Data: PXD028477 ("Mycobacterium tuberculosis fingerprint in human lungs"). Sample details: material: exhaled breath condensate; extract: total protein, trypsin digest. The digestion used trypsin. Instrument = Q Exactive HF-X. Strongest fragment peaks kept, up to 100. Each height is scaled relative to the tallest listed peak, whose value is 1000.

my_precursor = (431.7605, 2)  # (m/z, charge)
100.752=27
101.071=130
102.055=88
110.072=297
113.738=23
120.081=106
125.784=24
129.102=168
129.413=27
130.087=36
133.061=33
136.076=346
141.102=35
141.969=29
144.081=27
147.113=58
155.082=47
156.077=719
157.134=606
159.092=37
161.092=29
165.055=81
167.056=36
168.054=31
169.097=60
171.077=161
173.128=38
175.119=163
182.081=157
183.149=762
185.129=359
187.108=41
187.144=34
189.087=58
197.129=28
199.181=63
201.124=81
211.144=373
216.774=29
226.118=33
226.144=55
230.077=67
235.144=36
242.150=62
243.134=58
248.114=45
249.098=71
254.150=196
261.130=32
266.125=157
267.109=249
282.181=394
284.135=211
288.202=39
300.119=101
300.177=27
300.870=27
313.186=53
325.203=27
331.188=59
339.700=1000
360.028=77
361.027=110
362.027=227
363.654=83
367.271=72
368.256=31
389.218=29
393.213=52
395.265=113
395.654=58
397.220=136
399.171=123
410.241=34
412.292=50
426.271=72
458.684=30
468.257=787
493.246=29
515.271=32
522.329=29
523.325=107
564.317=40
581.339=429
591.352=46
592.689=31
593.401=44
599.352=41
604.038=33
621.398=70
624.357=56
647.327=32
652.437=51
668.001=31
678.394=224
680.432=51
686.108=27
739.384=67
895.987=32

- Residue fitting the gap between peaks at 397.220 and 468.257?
  A difference of 71.037 is observed; it matches alanine (A), residue mass 71.037.

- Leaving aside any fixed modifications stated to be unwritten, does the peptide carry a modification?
  No, there is none to report.

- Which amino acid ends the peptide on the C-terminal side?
  Histidine, H.

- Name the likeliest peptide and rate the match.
  - LAPLAIQH (confident)

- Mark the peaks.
  Q immonium	101.071
H immonium	110.072
int(AP-CO)	141.102
y1	156.077
a2	157.134
int(AP)	169.097
int(PL-CO)	183.149
b2	185.129
int(PL)	211.144
y4-NH3^2+	226.118
int(IQ)	242.150
y2-H2O	266.125
y2-NH3	267.109
b3	282.181
y2	284.135
int(AIQ)	313.186
y6-NH3^2+	331.188
y6^2+	339.700
a4	367.271
b4	395.265
y3	397.220
int(LAIQ)	426.271
y4	468.257
int(PLAIQ)	523.325
y5-NH3	564.317
y5	581.339
y6	678.394

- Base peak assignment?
  The identity of the m/z 339.700 peak is y6^2+: the last 6 residues (PLAIQH), charge 2+.